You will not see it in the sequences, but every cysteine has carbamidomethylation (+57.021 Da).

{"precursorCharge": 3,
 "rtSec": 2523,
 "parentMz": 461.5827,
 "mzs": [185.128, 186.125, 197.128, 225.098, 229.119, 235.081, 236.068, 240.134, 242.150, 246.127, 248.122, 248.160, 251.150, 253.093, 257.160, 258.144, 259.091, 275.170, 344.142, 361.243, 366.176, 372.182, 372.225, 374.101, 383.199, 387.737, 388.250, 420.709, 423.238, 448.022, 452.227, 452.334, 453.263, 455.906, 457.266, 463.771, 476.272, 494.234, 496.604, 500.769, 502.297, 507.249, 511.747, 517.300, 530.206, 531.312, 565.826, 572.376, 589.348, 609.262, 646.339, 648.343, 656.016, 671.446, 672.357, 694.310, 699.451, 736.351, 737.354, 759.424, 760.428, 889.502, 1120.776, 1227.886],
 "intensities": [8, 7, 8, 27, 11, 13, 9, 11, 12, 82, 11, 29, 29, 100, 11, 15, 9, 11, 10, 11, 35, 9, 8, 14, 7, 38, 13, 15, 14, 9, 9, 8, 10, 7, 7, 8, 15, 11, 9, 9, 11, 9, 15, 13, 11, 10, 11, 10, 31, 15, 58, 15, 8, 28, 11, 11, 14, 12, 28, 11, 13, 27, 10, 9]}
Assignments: y2+ (248.160), y3+ (361.243), y4+ (476.272), y5+ (589.348), y7++ (387.737), y8+ (889.502), y10++ (565.826), y11+++ (423.238), b2+ (253.093), b3+ (366.176), b4+ (494.234), b5+ (609.262), b9++ (511.747), y9-NH3++ (500.769), b2-H2O+ (235.081), a2+ (225.098), precursor-NH3+++ (455.906)
Top candidate: DHIQN[Deamidated]GKLDLTK
Assignment confidence: very high
Also possible: none found
Chemical formula: C59H99N17O21 | Precursor mass error: +4.4 ppm | Cleavages seen: 9 of 11 | Observed mass: 1381.726 Da

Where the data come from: Organism(s): Homo sapiens. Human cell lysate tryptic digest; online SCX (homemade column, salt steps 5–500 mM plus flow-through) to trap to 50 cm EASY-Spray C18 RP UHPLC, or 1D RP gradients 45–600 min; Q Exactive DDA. The sample: material: cell lysate tryptic digest; method: 1D RP UHPLC-MS/MS, 480 min gradient. The digestion used trypsin. Precursors were fragmented using HCD.